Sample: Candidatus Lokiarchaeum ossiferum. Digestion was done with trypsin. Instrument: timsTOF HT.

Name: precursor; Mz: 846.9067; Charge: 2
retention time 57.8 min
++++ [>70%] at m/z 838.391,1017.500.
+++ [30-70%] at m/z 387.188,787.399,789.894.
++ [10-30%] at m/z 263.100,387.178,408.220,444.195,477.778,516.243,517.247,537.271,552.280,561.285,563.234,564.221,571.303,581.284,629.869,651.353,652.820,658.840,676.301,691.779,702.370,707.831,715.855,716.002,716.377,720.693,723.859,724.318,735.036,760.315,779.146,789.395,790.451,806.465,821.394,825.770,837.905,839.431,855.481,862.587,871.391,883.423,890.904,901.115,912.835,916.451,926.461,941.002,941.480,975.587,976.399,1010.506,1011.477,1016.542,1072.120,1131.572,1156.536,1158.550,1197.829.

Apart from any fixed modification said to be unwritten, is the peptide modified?
No, nothing to report.

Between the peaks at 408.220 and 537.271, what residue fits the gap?
With a residue mass of 129.043, glutamate (E) matches the gap of 129.051.

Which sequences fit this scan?
DFNWLTEHIENFK
Est. probability: 99%
Could also be: none in contention

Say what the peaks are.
{"263.100": "b(2)", "408.220": "y(3)", "537.271": "y(4)", "561.285": "int(FNWL)", "563.234": "b(4)", "658.840": "y(10)²⁺", "676.301": "b(5)", "715.855": "y(11)²⁺", "760.315": "b(6)-NH3", "787.399": "y(6)", "789.395": "y(12)²⁺", "837.905": "parent-H2O²⁺", "838.391": "parent-NH3²⁺", "916.451": "y(7)", "1017.500": "y(8)", "1156.536": "b(9)"}

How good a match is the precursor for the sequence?
Expected m/z 846.9045; deviation +2.6 ppm.

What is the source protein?
aminomethyltransferase (NEF87_002430, A0ABY6HRW2), residues 126 to 138.

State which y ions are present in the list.
y3, y4, y6, y7, y8, y10, y11 and y12.

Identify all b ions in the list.
b2, b4, b5 and b9.